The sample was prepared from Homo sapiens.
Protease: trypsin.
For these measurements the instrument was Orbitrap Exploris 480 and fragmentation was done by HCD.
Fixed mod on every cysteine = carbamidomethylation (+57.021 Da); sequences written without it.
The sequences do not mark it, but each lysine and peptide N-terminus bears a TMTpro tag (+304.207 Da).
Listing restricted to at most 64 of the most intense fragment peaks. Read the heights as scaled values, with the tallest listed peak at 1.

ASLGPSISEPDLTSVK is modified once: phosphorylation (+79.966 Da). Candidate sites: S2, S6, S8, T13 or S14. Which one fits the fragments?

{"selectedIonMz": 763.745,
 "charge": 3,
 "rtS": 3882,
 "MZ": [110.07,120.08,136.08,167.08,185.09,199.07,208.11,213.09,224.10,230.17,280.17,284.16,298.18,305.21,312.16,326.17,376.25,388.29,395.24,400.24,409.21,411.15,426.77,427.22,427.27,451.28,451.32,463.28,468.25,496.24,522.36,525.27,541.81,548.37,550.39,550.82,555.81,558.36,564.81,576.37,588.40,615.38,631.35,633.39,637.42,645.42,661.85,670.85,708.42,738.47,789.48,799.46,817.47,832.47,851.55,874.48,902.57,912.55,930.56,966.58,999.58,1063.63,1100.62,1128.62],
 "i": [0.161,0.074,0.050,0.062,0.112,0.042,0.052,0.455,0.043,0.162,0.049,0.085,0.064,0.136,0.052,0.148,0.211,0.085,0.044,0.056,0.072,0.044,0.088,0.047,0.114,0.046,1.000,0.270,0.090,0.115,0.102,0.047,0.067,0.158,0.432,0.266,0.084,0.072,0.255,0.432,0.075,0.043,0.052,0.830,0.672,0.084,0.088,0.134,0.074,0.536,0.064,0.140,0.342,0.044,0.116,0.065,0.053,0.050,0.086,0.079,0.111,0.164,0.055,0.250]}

Checked against b6 at 817.47 and b7 at 930.56: S8 fits, no fit for S6. Checked against y4 at 738.47, y5 at 851.55 and y7 at 1063.63: S8 fits, no fit for T13. Agreement with b3 at 576.37, b4 at 633.39 and b6 at 817.47 is found for S8 but not for S2. Localized to S8: ASLGPSIS(ph)EPDLTSVK.

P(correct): 0.98
Peaks accounted for: y1 451.32; b4 633.39; y3 637.42; y4 738.47; internal PD 213.09; b3 576.37; y2 550.39; b6 817.47; b2 463.28; b9-H3PO4 1128.62; b1 376.25; y7 1063.63; a3 548.37; internal PDL 326.17; b6-H2O 799.46; cleaved tag 305.21; y5 851.55; internal PS 185.09; b8-H3PO4 999.58; b7 930.56; y6 966.58; b3-H2O 558.36; internal PSI 298.18; a6 789.48; internal PS-H2O 167.08; a7 902.57; y9-H3PO4 2+ 631.35; b7-H2O 912.55; internal PSI-H2O 280.17; internal PDLT 427.22; b4-H2O 615.38